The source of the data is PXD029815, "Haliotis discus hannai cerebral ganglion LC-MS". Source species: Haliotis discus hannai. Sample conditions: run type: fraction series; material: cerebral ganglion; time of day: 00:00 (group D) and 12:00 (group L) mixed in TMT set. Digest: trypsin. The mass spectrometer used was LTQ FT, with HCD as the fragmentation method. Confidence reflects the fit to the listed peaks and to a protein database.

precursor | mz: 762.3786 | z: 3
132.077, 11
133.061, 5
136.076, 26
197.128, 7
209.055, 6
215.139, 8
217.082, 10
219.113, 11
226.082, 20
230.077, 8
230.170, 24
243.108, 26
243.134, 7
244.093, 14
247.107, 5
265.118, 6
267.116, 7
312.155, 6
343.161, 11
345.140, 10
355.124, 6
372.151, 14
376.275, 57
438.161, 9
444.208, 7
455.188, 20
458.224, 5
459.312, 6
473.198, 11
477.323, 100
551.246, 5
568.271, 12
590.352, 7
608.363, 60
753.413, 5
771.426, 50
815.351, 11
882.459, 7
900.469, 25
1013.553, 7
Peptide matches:
1. NQETINDLTDQLEYMTK(tmt) | almost certain, 99%
Modifications: a TMT 6/10/11-plex tag on K17 | Elemental formula: C94[13C]4H158N23[15N]O36S | Calculated mass: 2284.1096 Da | Error: +1.9 ppm | Neutral mass: 2284.114 Da
Ions assigned: immonium Y 136.076, int(TI-H2O) 197.128, int(TI) 215.139, int(TD) 217.082, b2-NH3 226.082, int(ND) 230.077, cleaved tag 230.170, b2 243.108, int(LE) 243.134, int(DQ) 244.093, int(IND) 343.161, int(TDQ) 345.140, b3-NH3 355.124, b3 372.151, y1 376.275, int(TIND) 444.208, b4-H2O 455.188, int(ETIN) 458.224, y2-H2O 459.312, b4 473.198, y2 477.323, b5-H2O 568.271, y3-H2O 590.352, y3 608.363, y4-H2O 753.413, y4 771.426, b7 815.351, y5-H2O 882.459, y5 900.469, y6 1013.553